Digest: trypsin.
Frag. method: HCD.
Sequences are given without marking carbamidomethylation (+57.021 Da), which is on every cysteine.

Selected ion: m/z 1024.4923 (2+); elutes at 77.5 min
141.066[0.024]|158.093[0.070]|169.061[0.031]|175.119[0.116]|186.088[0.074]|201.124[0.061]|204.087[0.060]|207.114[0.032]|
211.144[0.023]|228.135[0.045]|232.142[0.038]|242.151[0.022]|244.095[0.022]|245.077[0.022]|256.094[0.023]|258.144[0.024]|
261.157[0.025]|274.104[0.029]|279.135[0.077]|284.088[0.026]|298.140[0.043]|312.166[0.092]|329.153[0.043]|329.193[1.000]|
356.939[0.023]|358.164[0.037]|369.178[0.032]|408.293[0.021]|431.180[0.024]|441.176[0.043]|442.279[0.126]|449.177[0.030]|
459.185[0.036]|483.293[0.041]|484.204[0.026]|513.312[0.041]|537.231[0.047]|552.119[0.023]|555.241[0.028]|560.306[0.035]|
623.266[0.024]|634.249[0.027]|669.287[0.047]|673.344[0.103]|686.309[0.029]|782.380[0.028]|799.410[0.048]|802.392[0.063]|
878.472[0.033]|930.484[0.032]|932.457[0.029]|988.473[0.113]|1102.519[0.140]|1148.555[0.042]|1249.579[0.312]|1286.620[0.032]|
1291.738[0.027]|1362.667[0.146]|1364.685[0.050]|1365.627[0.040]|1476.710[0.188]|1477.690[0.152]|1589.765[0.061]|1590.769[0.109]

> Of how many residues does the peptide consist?
Residues: 18.

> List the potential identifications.
NADGTLNLFNWECAIPGR, near certain, 99%

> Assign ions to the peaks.
175.119 y1, 232.142 y2, 329.193 y3, 442.279 y4, 513.312 y5, 673.344 y6, 802.392 y7, 988.473 y8, 1102.519 y9, 1249.579 y10, 1362.667 y11, 1476.710 y12, 186.088 b2, 459.185 b5, 686.309 b7, 799.410 b8, 312.166 y3-17, 169.061 b2-17, 284.088 b3-17, 441.176 b5-18, 555.241 b6-17, 669.287 b7-17, 782.380 b8-17, 158.093 a2, 211.144 int(IP), 228.135 int(LN), 244.095 int(ADG), 256.094 int(DGT-18), 274.104 int(DGT)

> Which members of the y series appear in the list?
y1, y2, y3, y4, y5, y6, y7, y8, y9, y10, y11 and y12.

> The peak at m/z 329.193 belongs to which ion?
You are looking at y3 at m/z 329.193, which corresponds to the last 3 residues (PGR), charge 1+.